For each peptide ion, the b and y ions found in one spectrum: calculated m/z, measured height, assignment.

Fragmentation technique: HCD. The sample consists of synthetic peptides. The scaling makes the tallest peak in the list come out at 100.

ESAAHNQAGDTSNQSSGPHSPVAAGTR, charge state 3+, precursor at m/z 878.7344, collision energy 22
496.215 58 b_5
496.767 24 y_10^2
525.278 22 y_11^2
568.794 23 y_12^2
610.258 17 b_6
671.383 53 y_7
738.317 19 b_7
758.416 16 y_8
809.354 36 b_8
827.401 100 y_17^2
913.425 67 y_19^2
938.894 29 b_19^2
948.943 53 y_20^2
981.402 31 b_10
982.410 54 b_20^2
1012.973 37 y_21^2
1069.994 87 y_22^2
1138.524 26 y_23^2
1230.542 61 b_26^2

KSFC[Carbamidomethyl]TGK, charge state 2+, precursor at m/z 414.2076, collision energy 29
147.113 13 y_1
204.134 12 y_2
216.134 3 b_2
305.182 20 y_3
363.203 1 b_3
465.213 19 y_4
612.281 25 y_5
681.302 10 b_6
699.313 100 y_6

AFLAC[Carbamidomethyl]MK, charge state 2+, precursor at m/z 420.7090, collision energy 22
147.113 1 y_1
219.113 33 b_2
278.153 2 y_2
311.656 5 y_5^2
332.197 4 b_3
385.190 8 y_6^2
403.234 1 b_4
438.184 7 y_3
509.221 37 y_4
622.305 100 y_5
769.374 6 y_6

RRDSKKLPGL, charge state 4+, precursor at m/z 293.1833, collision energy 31
132.102 80 y_1
157.108 26 b_2^2
189.123 25 y_2
214.622 91 b_3^2
215.126 19 b_5^3
257.824 9 b_6^3
258.138 16 b_4^2
295.519 33 b_7^3
313.210 15 b_2
322.185 49 b_5^2
386.233 100 b_6^2
442.775 15 b_7^2
515.268 33 b_4
643.363 35 b_5